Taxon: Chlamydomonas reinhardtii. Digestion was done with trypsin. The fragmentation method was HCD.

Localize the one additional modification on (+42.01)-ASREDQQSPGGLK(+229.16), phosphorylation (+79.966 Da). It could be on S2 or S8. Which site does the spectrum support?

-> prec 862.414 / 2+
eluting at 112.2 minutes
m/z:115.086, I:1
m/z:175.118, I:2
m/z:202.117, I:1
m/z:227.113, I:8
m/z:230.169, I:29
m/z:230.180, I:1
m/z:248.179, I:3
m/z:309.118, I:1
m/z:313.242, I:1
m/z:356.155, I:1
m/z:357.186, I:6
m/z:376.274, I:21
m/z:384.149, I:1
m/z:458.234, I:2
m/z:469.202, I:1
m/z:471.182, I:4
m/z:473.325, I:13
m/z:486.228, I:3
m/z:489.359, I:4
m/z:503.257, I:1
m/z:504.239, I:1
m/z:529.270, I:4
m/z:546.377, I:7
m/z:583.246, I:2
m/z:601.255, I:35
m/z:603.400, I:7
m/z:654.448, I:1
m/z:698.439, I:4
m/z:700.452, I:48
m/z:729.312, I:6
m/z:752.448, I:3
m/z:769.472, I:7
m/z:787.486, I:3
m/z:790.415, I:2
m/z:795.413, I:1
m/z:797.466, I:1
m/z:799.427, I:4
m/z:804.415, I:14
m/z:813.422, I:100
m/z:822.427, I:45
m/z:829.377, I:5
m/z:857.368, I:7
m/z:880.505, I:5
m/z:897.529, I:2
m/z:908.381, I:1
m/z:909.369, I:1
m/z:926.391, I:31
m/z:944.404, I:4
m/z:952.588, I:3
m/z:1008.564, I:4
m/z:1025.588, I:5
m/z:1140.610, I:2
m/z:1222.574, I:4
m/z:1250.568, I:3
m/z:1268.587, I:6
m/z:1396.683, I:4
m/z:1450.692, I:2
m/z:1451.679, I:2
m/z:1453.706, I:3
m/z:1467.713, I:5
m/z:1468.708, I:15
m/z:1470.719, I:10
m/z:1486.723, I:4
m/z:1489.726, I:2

Fits S8, not S2: b5 at 601.255, b6 at 729.312 and b7 at 857.368. (+42.01)-ASREDQQS(+79.97)PGGLK(+229.16), with S8 as the site.

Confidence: 99%
Peak annotations: y1 (376.274); y2 (489.359); y3 (546.377); y4 (603.400); y5 (700.452); b3 (357.186); b4 (486.228); b5 (601.255); b6 (729.312); b7 (857.368); y6-H3PO4 (769.472); y7-H3PO4 (897.529); y8-H3PO4 (1025.588); y9-H3PO4 (1140.610); b4-NH3 (469.202); b5-H2O (583.246); b6-H2O^2 (356.155); b8-H3PO4 (926.391); b12-H3PO4 (1250.568); a4 (458.234); a7 (829.377); parent-H3PO4^2 (813.422); tag ion (230.169)